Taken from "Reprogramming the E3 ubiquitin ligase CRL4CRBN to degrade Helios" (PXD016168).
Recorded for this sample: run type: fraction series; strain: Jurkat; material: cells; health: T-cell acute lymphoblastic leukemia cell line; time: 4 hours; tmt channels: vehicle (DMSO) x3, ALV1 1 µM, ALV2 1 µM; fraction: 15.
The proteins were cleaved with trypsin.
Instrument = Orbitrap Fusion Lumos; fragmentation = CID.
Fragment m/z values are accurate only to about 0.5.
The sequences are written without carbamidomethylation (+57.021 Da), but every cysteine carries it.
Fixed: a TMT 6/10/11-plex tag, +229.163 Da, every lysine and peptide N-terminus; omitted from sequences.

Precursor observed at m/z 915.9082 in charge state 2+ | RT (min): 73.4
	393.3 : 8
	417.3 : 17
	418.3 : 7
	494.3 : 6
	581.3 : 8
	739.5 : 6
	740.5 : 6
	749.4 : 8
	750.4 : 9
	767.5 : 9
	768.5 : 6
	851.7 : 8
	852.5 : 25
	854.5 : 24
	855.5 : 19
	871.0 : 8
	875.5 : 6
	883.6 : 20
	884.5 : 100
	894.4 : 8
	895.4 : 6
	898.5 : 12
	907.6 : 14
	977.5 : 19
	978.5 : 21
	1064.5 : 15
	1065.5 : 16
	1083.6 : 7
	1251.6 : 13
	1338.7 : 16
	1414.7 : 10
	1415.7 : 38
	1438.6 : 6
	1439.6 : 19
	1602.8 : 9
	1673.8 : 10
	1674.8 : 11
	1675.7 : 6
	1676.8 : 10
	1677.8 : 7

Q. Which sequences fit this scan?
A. YTSWSPMGCDANGR, probability 99%

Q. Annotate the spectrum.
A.
417.3	y4
977.5	y9
1438.6	y13
393.3	b1
494.3	b2
581.3	b3
767.5	b4
854.5	b5
1414.7	b10
750.4	b4-NH3
739.5	a4
1064.5	y10 or b7-H2O
768.5	b4 isotope

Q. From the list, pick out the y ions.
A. y4, y9 and y13.

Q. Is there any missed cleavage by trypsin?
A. None.

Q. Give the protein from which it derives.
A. General transcription factor 3C polypeptide 4 (GTF3C4, Q9UKN8), residues 166 to 179.

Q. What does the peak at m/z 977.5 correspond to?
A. The peak at m/z 977.5 comes from y9, that is, the last 9 residues (PMGCDANGR), charge 1+.